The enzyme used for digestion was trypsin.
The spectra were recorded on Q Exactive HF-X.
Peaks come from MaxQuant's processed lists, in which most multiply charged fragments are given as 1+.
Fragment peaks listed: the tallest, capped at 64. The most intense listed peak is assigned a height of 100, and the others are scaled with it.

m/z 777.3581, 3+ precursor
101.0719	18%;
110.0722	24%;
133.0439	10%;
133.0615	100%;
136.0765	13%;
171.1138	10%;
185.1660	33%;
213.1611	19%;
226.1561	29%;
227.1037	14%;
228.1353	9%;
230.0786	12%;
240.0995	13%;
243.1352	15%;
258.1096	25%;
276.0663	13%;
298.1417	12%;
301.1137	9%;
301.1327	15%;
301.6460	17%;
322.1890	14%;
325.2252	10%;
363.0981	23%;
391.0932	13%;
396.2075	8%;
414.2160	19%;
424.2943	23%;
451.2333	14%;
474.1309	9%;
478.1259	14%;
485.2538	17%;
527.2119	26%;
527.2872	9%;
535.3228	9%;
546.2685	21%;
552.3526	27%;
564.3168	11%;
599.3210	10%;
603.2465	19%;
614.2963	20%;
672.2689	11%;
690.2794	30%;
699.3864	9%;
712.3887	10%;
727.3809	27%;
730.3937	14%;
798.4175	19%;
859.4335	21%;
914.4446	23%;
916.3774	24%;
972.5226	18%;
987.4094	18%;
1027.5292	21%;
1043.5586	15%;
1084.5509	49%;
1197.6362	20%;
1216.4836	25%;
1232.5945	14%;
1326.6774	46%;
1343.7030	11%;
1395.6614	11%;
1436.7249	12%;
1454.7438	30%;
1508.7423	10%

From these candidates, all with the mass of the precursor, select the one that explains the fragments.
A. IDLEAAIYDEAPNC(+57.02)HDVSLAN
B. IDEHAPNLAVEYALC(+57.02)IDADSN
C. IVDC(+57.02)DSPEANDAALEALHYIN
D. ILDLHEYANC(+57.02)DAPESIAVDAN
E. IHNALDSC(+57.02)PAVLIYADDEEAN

Candidate C.

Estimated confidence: 99%
Peak annotations:
m/z 133.06: y1
m/z 546.27: y4
m/z 730.39: y6
m/z 859.43: y7
m/z 972.52: y8
m/z 1043.56: y9
m/z 213.16: b2
m/z 603.25: b5
m/z 690.28: b6
m/z 916.38: b8
m/z 987.41: b9
m/z 1216.48: b11
m/z 228.14: y2-18
m/z 672.27: b6-18
m/z 185.17: a2
m/z 258.11: int DAA
m/z 298.14: int PEA
m/z 301.11: int AND
m/z 322.19: int ALH
m/z 363.10: int C(+57.02)DS
m/z 391.09: int DC(+57.02)D
m/z 414.22: int LHY
m/z 451.23: int EALH
m/z 478.13: int DC(+57.02)DS
m/z 485.25: int ALHY
m/z 527.21: int PEAND
m/z 110.07: H immonium
m/z 133.04: C(cam) immonium
m/z 136.08: Y immonium